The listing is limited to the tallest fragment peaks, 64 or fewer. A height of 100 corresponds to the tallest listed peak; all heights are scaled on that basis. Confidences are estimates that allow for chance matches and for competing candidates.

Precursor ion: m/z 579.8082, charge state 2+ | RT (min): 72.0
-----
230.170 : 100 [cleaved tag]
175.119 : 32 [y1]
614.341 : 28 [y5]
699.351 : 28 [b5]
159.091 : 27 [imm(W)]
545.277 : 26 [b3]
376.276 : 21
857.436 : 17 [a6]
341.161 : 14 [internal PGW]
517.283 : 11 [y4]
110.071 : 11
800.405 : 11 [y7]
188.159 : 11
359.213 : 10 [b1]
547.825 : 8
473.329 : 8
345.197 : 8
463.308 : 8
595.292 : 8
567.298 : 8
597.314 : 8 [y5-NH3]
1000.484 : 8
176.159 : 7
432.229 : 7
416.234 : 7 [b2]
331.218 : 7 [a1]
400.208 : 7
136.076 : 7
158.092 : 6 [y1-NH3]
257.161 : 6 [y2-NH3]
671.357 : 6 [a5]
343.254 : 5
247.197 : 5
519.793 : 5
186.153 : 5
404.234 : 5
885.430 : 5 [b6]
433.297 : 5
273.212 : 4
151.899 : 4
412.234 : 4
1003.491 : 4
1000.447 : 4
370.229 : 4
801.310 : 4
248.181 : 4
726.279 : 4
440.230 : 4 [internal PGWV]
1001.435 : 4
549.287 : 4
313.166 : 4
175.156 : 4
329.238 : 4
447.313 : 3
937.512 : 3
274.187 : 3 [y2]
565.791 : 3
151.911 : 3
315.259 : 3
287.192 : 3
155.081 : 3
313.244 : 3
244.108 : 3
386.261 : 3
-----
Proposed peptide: (tmt)-EGEPGWVR [secure]
Modifications: a TMT 6/10/11-plex tag on the N-terminus
Formula: C49[13C]4H80N13[15N]O15
Theoretical neutral mass: 1157.6032 Da
Mass error: -1.2 ppm
Share of listed intensity explained: 59%
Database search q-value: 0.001
Residues whose order the peaks leave open: none

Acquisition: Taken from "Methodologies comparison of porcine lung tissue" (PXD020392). Material from Sus scrofa domesticus was analysed. Experimental condition: material: lung tissue; tmt mix: control and hydrogen sulfide inhalation lung samples; fraction: fraction 4. Digested with trypsin. Measured on Orbitrap Fusion Lumos (HCD).